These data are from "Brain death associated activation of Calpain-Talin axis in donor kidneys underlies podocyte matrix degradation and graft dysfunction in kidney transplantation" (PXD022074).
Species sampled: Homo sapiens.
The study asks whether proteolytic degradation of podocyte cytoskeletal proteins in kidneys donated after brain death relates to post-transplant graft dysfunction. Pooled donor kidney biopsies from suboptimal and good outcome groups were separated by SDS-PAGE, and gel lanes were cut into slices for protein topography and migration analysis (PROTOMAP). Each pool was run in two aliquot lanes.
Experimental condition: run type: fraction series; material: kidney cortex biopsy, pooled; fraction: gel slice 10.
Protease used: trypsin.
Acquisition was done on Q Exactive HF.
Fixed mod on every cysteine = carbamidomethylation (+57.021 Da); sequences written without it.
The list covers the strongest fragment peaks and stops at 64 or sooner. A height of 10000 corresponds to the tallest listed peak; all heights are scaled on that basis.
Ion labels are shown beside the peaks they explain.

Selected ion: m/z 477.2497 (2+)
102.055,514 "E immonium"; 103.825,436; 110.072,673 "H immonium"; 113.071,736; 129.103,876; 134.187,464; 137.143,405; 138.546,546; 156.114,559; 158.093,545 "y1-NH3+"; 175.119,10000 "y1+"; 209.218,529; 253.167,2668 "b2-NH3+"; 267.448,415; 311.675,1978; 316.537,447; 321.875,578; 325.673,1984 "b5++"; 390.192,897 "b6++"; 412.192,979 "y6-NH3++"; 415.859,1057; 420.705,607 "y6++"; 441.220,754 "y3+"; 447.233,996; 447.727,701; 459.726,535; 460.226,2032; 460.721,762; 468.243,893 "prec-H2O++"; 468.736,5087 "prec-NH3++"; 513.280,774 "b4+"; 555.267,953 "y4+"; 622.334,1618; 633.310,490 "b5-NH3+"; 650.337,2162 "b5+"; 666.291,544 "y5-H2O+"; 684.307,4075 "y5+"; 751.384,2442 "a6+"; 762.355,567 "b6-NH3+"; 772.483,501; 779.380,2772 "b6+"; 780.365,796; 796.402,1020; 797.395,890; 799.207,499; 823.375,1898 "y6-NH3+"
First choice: IRENHER (prob. 99%)
Molecular formula: C38H64N16O13
Calculated mass: 952.4839 Da
Source protein: Mannosyl-oligosaccharide 1,2-alpha-mannosidase IA (MAN1A1, P33908)
Position in protein: 124-130
Neutral mass: 952.485 Da